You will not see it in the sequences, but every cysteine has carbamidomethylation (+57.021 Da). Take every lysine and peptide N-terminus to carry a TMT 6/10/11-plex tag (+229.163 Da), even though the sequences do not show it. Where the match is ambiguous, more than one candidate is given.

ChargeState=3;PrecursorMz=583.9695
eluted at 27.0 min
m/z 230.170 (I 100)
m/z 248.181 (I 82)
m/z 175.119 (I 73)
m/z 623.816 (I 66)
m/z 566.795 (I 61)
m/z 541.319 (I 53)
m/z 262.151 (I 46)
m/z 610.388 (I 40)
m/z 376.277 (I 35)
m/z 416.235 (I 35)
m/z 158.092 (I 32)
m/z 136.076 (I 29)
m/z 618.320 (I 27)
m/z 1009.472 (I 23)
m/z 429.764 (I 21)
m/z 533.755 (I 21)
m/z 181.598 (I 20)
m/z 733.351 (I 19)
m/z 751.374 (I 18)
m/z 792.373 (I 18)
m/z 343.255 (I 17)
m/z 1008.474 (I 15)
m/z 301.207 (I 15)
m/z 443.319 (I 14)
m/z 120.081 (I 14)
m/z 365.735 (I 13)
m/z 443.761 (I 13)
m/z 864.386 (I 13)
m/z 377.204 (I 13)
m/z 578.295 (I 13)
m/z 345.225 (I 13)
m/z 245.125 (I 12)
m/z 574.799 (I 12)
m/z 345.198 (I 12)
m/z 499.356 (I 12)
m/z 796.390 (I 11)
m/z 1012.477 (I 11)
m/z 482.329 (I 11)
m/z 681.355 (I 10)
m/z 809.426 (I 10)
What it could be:
1. RLQMQMDNLESR (confidence 95%)
Modifications: only the fixed ones; Formula: C68[13C]4H125N22[15N]O23S2; Monoisotopic mass: 1748.8865 Da; Error: +0.1 ppm; Intensity explained: 50%; Cleavages seen: 7 of 11; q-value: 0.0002; Residues the ladder does not order: R1-L2, Q3-Q5, L9-E10
Assigned peaks: 230.170: cleaved tag | 175.119: y1 | 623.816: b8^2 | 566.795: b7^2 | 262.151: y2 | 610.388: b3-NH3 | 158.092: y1-NH3 | 618.320: y5 | 733.351: y6 | 443.761: b5^2 | 864.386: y7 | 578.295: parent-NH3^3 | 245.125: y2-NH3 | 499.356: b2 | 482.329: b2-NH3

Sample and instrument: Species: Rattus norvegicus. Experimental condition: material: whole brain. Cleavage enzyme: trypsin. MS instrument: Orbitrap Fusion | fragmentation: HCD.